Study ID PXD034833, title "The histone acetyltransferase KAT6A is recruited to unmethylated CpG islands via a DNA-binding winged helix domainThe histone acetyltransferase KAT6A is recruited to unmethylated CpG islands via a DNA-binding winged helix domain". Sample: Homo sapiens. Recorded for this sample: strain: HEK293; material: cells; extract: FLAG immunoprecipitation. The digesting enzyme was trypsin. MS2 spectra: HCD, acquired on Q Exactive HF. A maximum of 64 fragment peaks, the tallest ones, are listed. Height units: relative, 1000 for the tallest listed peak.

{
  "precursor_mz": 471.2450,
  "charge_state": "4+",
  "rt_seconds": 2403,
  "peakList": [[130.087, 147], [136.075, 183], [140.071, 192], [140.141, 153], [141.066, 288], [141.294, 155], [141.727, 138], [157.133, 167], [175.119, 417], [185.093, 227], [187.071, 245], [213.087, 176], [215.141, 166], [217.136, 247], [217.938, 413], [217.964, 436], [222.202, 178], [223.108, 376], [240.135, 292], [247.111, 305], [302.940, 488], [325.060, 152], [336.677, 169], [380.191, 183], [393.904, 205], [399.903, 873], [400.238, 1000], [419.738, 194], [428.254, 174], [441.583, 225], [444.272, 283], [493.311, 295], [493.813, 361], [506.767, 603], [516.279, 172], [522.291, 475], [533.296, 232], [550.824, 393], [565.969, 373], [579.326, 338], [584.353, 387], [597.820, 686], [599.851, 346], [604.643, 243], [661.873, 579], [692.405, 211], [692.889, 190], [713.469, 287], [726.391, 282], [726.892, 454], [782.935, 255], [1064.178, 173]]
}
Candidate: ADMLEKEQVGHIRAER, 99%
Formula: C78H132N26O26S
Theoretical neutral mass: 1880.9527 Da
Precursor error: -0.9 ppm
Share of listed intensity explained: 27%
Backbone bonds with an ion: 8 of 15
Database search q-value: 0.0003
Protein: Serine/threonine-protein kinase 38 (STK38, Q15208)
Protein's organism: Homo sapiens
Neutral mass: 1880.951 Da
Order not fixed by the main ion series: A1-D2, Q8-V9, G10-E15
What each peak is:
y1: 175.119
b2: 187.071
y7²⁺: 419.738
y11³⁺: 441.583
y13³⁺: 522.291
y9²⁺: 533.296
y14³⁺: 565.969
y10²⁺: 597.820
y11²⁺: 661.873
y12²⁺: 726.391
y12²⁺+i: 726.892
y13²⁺: 782.935